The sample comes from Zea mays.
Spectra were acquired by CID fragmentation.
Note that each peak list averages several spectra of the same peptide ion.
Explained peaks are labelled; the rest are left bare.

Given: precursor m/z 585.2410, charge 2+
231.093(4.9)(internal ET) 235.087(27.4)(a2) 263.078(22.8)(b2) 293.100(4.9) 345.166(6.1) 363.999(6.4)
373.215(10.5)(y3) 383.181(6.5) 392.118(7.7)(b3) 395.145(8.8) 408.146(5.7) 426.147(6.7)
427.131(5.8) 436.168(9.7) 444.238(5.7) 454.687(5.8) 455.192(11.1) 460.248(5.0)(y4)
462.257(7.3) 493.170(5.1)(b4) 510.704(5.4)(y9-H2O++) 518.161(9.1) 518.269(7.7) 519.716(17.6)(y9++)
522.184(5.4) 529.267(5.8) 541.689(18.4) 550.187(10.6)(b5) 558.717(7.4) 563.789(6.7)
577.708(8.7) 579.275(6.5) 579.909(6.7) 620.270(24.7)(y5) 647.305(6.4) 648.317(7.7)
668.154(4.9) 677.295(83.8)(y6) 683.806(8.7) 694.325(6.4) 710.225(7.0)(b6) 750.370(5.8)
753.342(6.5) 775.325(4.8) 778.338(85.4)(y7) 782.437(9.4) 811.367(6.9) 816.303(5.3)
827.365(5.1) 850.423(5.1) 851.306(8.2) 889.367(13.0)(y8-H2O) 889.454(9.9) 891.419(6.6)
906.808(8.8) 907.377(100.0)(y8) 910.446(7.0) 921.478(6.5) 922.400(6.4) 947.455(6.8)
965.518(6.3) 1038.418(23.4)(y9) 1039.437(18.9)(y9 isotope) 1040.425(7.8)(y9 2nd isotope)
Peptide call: MMETGC[Carbamidomethyl]SPTR (0.99)
Elemental formula: C44H76N14O17S3; Monoisotopic mass: 1168.4675 Da; Share of listed intensity explained: 60%; Stretches of unproven order: P8-R10